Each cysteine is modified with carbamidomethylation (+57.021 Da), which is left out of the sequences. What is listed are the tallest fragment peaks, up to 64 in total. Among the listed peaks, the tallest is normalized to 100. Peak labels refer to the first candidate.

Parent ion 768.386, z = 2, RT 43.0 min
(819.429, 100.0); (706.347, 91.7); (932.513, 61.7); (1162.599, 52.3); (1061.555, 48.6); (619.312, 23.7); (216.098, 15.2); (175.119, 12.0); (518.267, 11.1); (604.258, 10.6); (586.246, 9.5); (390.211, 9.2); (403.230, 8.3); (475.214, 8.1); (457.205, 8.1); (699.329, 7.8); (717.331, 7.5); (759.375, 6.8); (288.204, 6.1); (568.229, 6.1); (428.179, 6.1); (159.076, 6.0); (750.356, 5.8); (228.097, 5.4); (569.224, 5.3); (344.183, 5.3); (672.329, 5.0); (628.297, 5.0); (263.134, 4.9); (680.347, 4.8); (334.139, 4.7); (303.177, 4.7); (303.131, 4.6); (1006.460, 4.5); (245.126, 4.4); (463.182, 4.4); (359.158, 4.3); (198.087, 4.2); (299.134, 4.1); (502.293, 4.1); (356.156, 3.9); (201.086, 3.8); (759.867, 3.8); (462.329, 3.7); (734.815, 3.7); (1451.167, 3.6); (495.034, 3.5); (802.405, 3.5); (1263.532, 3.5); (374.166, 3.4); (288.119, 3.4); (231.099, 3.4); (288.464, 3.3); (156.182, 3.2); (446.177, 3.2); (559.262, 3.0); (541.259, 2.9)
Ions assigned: b2 at 159.076; y1 at 175.119; internal SQ-H2O at 198.087; internal SQ at 216.098; b3-H2O at 228.097; internal TE at 231.099; internal SSQ at 303.131; y2 at 303.177; internal TEI at 344.183; b4-H2O at 356.156; internal QTE at 359.158; b4 at 374.166; y3 at 390.211; b5-H2O at 457.205; b5 at 475.214; y4 at 518.267; b6-H2O at 586.246; b6 at 604.258; y5 at 619.312; y12-H2O++ at 680.347; b7-H2O at 699.329; y6 at 706.347; precursor-H2O++ at 759.375; precursor-NH3++ at 759.867; y7-NH3 at 802.405; y7 at 819.429; y8 at 932.513; y9 at 1061.555; y10 at 1162.599
Best candidate: ASSQTEILSTQSQR (near certain)
PTMs: none | Formula: C61H106N20O26 | Calculated mass: 1534.7587 Da | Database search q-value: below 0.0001 | Neutral mass: 1534.757 Da | Order taken from the database: A1-S2, S3-Q4

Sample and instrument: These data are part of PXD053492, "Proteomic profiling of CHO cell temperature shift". The sample was prepared from Cricetulus griseus. Digestion enzyme: trypsin. Mass spectrometer Orbitrap Eclipse, fragmentation HCD.